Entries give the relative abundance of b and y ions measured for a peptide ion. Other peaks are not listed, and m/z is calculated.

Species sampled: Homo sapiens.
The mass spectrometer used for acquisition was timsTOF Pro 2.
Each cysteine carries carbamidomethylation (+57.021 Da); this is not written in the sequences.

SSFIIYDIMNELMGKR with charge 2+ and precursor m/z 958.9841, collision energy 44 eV
322.140	55	b(3)
360.235	30	y(3)
435.224	100	b(4)
491.276	23	y(4)
548.308	33	b(5)
604.360	28	y(5)
711.371	8	b(6)
733.403	8	y(6)
826.398	15	b(7)
847.445	25	y(7)
939.482	17	b(8)
978.486	19	y(8)
1091.570	31	y(9)
1206.597	45	y(10)
1313.608	26	b(11)
1369.660	49	y(11)
1482.744	17	y(12)
1595.828	14	y(13)

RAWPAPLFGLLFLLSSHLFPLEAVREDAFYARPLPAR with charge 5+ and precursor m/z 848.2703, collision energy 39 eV
228.146	34	b(2)
291.661	37	b(5) 2+
414.225	17	b(3)
470.264	38	b(8) 2+
498.774	64	b(9) 2+
511.278	28	b(4)
553.346	16	y(5)
555.316	100	b(10) 2+
581.330	38	y(10) 2+
582.315	64	b(5)
611.858	41	b(11) 2+
638.844	15	y(11) 2+
685.393	17	b(12) 2+
741.935	49	b(13) 2+
781.415	24	y(13) 2+
792.452	18	b(7)
885.509	34	b(16) 2+
954.038	14	b(17) 2+
996.541	32	b(9)
1010.580	18	b(18) 2+
1036.058	52	y(18) 2+
1084.114	31	b(19) 2+
1109.592	31	y(19) 2+
1109.625	29	b(10)
1222.709	34	b(11)
1278.180	7	y(22) 2+
1369.778	15	b(12)
1682.978	7	b(15)

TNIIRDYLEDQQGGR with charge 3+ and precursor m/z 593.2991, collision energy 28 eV
289.162	87	y(3)
330.657	98	y(6) 2+
417.220	16	y(4)
545.279	39	y(5)
660.306	79	y(6)
781.900	100	y(13) 2+
789.349	34	y(7)
876.457	69	b(7)
989.541	84	b(8)